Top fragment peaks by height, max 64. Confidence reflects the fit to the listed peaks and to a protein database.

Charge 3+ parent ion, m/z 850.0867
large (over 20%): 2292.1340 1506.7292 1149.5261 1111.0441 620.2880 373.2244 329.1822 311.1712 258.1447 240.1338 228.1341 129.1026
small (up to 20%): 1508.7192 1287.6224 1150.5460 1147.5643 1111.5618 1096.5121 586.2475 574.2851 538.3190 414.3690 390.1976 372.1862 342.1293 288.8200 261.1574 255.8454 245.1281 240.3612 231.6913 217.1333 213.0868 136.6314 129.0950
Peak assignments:
y2	261.1574
y3	390.1976
y5	620.2880
y10	1149.5261
y13	1506.7292
b2	258.1447
b3	329.1822
y1-H2O	129.1026
y3-H2O	372.1862
b2-H2O	240.1338
b3-H2O	311.1712
PD internal	213.0868
PF-CO internal	217.1333
PF internal	245.1281
PDE internal	342.1293
PFK internal	373.2244
PFLTD internal	574.2851
PDEPF internal	586.2475
Suggested sequence: EKAPDEPFKPFLTDEAITEENK
Confidence: very likely
Calculated mass: 2547.2381 Da | Error: +0.1 ppm | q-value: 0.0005 | Organism: Trichoplusia ni | Precursor neutral mass: 2547.238 Da | Residues the ladder does not order: E1-K2, P4-K9, P10-L12, T13-I17, T18-E19, N21-K22

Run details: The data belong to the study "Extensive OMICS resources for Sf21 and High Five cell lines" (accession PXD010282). The study covers Spodoptera frugiperda and Trichoplusia ni. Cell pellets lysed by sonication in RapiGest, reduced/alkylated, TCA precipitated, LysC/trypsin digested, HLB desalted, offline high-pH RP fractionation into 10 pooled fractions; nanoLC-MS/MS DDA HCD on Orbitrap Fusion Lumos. Sample conditions: strain: High Five; material: cells; extract: tryptic peptides, high pH reversed-phase prefractionated; method: MaxQuant Andromeda peak list, HCD FTMS. Digestion of the proteins employed trypsin. The software merged each recognised isotope cluster into one peak at charge 1.